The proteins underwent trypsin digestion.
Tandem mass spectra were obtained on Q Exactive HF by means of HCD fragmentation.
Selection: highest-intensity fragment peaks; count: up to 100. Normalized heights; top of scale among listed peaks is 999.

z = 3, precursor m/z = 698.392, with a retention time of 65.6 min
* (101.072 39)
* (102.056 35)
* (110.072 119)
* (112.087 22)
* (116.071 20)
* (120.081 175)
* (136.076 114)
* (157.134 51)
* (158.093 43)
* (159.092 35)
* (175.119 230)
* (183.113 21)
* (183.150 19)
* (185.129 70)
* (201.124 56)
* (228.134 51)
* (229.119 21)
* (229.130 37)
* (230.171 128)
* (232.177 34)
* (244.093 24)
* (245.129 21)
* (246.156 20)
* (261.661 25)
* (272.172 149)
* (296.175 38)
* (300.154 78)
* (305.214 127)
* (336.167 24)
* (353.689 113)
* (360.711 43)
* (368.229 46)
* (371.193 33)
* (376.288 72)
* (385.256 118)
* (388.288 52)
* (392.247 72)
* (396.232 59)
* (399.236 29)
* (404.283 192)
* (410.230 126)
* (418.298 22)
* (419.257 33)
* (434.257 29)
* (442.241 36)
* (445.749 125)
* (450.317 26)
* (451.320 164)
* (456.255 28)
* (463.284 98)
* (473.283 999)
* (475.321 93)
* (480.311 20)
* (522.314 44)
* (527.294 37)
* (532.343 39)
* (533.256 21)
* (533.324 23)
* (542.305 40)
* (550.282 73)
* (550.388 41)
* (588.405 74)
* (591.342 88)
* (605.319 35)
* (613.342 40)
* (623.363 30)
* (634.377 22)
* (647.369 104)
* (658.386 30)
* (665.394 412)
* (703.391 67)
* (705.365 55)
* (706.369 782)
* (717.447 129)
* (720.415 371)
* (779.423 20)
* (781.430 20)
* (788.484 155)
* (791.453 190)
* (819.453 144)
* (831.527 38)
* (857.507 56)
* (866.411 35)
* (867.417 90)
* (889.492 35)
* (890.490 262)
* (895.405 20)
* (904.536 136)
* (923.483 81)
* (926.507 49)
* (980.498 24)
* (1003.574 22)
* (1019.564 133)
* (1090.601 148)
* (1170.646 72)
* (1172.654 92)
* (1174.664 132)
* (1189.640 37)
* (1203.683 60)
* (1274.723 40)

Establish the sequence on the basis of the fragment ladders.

The uncharged mass of the precursor at m/z 698.392 (3+) is 2092.154 Da.

y-ion ladder, read starting at the C-terminus, from H2O plus a proton (19.018):
y1 175.119: +156.101 = R
y3 385.256: +210.137 = a gap consistent with L/I + P
y4 522.314: +137.058 = H
y5 623.363: +101.049 = T
y6 720.415: +97.052 = P
y7 791.453: +71.038 = A
y8 904.536: +113.083 = L/I
y9 1019.564: +115.028 = D
y10 1090.601: +71.037 = A
y11 1203.683: +113.082 = L/I
y12 1274.723: +71.040 = A
Going from the last y ion to the whole peptide (MH+): 818.44 = a gap that this step does not resolve

b series read N-terminus first; origin at a proton (1.007):
b1 392.247: +391.240 = S with the terminal +304.21
b2 463.284: +71.037 = A
b3 591.342: +128.058 = Q
b4 706.369: +115.027 = D
b5 819.453: +113.084 = L/I
b6 890.490: +71.037 = A
b7 1003.574: +113.084 = L/I
b(n) 1189.640: +186.066 = a gap consistent with W, or A + D, or E + G

That gives (tmtpro)-SAQDLALADLAPTH[210.137]R; these steps do not settle the rest. Leu and Ile weigh the same, so both are written L.

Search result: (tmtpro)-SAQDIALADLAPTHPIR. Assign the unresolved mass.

210.137 Da is PI, whose residues add up to 210.137.
Peptide mass: 2092.160 Da (calculated).

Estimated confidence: confident, 99%
Identified fragments:
| m/z | ion |
|---|---|
| 175.119 | y1+ |
| 385.256 | y3+ |
| 522.314 | y4+ |
| 261.661 | y4++ |
| 623.363 | y5+ |
| 720.415 | y6+ |
| 360.711 | y6++ |
| 791.453 | y7+ |
| 396.232 | y7++ |
| 904.536 | y8+ |
| 1019.564 | y9+ |
| 1090.601 | y10+ |
| 1203.683 | y11+ |
| 1274.723 | y12+ |
| 392.247 | b1+ |
| 463.284 | b2+ |
| 591.342 | b3+ |
| 706.369 | b4+ |
| 819.453 | b5+ |
| 890.490 | b6+ |
| 1003.574 | b7+ |
| 1189.640 | b9+ |
| 158.093 | y1-NH3+ |
| 368.229 | y3-NH3+ |
| 703.391 | y6-NH3+ |
| 300.154 | DIA internal |
| 336.167 | PTH internal |
| 371.193 | ALAD internal |
| 101.072 | immonium Q |
| 110.072 | immonium H |
| 112.087 | immonium R-NH3 |
| 305.214 | tag ion |